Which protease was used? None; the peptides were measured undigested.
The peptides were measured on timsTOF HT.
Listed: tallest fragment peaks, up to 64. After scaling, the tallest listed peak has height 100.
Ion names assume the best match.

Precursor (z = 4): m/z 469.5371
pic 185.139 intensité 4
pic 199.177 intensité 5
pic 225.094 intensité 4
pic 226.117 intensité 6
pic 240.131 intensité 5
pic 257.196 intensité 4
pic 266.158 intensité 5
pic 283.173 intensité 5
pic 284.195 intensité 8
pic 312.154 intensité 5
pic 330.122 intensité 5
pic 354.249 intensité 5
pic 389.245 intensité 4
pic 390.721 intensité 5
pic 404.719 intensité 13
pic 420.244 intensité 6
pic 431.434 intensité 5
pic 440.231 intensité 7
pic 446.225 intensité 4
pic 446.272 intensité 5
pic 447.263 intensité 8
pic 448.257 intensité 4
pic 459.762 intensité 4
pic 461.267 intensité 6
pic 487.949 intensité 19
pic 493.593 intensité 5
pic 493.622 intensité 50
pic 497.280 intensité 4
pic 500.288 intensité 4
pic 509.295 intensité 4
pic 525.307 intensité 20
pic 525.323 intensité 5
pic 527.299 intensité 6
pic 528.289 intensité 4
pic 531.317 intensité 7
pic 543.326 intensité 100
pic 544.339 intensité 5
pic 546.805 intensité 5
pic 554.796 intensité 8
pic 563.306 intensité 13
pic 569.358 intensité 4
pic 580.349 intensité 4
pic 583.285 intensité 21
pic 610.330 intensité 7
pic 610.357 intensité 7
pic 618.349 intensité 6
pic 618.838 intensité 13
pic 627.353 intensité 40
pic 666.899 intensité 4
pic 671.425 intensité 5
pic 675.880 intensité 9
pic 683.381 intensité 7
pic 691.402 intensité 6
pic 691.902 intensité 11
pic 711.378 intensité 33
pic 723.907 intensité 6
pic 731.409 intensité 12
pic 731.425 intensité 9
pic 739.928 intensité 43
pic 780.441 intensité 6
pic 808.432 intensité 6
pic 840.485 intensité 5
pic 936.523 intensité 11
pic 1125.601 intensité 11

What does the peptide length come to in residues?
The peptide is 17 residues long.

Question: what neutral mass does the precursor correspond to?
Taking the proton mass 1.00728 off the m/z and then multiplying by 4 gives 1874.119 Da.

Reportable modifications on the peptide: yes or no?
The answer is no.

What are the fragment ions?
389.245 [y3] | 446.272 [y4] | 543.326 [y5] | 671.425 [y6] | 448.257 [y8^2] | 1125.601 [y10] | 563.306 [y10^2] | 627.353 [y11^2] | 691.402 [y12^2] | 461.267 [y12^3] | 739.928 [y13^2] | 493.622 [y13^3] | 531.317 [y14^3] | 284.195 [b3] | 666.899 [b12^2] | 554.796 [y10-NH3^2] | 618.349 [y11-H2O^2] | 618.838 [y11-NH3^2] | 731.409 [y13-NH3^2] | 525.323 [b10-H2O^2] | 257.196 [int. KK] | 354.249 [int. PKK] | 446.225 [int. KTES]

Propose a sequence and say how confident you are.
  AVLLPKKTESHKPGKNK (prob. 99%)